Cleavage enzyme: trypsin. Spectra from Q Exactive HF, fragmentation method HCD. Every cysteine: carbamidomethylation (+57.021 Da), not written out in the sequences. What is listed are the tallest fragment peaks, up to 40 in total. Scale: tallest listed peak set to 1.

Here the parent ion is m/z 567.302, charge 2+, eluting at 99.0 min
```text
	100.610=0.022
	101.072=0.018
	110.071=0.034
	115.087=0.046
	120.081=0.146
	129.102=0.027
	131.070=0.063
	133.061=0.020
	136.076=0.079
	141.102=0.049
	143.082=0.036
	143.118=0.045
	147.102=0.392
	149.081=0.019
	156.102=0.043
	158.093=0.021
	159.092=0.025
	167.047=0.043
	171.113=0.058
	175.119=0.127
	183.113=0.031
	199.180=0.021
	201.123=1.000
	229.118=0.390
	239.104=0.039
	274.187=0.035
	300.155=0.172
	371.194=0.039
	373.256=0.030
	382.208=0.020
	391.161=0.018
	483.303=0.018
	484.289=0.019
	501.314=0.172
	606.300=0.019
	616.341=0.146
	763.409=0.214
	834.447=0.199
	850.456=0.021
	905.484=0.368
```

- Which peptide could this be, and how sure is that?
  - DIAAFDQVVR, probability 99%

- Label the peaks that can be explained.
  * 101.072 = imm Q
* 115.087 = internal AA-CO
* 120.081 = imm F
* 143.082 = internal AA
* 158.093 = y1-NH3
* 175.119 = y1
* 201.123 = a2
* 229.118 = b2
* 274.187 = y2
* 300.155 = b3
* 371.194 = b4
* 373.256 = y3
* 382.208 = y6 2+
* 391.161 = internal FDQ
* 483.303 = y4-H2O
* 484.289 = y4-NH3
* 501.314 = y4
* 616.341 = y5
* 763.409 = y6
* 834.447 = y7
* 905.484 = y8

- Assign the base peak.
  At m/z 201.123: a2, corresponding to the first 2 residues (DI), charge 1+, minus CO.

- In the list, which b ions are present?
  b2, b3 and b4.

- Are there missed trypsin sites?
  No.

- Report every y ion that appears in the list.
  y1, y2, y3, y4, y5, y6, y7 and y8.